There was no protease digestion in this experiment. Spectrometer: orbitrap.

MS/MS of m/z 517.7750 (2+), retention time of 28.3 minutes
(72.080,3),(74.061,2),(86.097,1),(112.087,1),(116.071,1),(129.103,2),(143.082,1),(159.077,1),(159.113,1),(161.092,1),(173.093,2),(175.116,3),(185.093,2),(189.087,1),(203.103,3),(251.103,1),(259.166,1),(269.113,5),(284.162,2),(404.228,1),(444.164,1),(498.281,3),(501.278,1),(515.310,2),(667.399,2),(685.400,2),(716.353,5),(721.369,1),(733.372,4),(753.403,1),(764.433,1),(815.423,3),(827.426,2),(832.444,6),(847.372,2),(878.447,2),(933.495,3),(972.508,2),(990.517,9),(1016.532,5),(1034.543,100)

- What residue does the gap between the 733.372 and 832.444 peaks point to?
  The gap comes to 99.072. The residue that fits is valine (V), residue mass 99.068.

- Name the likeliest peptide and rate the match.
  TTVSMPRSR, probability 0.99

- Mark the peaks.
  72.080 = immonium V; 74.061 = a1; 112.087 = immonium R-NH3; 175.116 = y1; 185.093 = b2-H2O; 203.103 = b2; 284.162 = b3-H2O; 498.281 = y4-NH3; 515.310 = y4; 716.353 = y6-NH3; 733.372 = y6; 815.423 = y7-NH3; 832.444 = y7; 933.495 = y8; 1034.543 = precursor

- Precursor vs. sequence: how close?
  Theory gives m/z 517.7742; the error is then +1.5 ppm.

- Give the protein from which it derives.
  Histone-lysine N-methyltransferase NSD2 (NSD2, O96028), residues 444 to 452.

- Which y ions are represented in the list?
  y1, y4, y6, y7 and y8.